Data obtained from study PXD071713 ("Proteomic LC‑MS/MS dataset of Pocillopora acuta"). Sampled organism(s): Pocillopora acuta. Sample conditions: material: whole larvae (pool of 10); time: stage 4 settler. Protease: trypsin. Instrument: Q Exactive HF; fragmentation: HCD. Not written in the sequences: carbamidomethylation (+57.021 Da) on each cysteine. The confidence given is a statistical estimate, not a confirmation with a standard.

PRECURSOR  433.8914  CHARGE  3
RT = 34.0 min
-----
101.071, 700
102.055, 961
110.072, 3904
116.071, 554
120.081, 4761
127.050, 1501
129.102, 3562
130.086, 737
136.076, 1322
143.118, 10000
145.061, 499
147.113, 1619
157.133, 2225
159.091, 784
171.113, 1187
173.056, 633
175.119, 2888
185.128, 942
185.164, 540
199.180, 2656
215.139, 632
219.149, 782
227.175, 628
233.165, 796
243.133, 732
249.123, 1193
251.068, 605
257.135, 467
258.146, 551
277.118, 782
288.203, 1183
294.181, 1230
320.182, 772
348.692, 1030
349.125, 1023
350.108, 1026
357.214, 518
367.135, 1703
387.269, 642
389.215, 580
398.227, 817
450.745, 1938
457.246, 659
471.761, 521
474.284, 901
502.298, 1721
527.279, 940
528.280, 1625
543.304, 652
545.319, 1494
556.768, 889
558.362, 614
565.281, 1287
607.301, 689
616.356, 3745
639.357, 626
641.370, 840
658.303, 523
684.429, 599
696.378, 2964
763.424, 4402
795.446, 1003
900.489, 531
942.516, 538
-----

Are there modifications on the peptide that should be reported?
The answer is no.

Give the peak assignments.
110.072  immonium H
120.081  immonium F
143.118  a2
159.091  immonium W
171.113  b2
175.119  y1
258.146  a3
288.203  y2
367.135  internal DNH
450.745  y7^2+
474.284  y3
545.319  y4
556.768  y9-NH3^2+
565.281  y9^2+
616.356  y5
763.424  y6
900.489  y7

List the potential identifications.
GIDNHFAAWLR
Confidence: 99%
Other contenders: none in contention
Probable co-eluting peptide: LLEFVGHDVLR, 3+, precursor 433.25. Ions: b2 227.175, y3 387.269, y4 502.298, y5 639.357, y6 696.378, y7 795.446, y8 942.516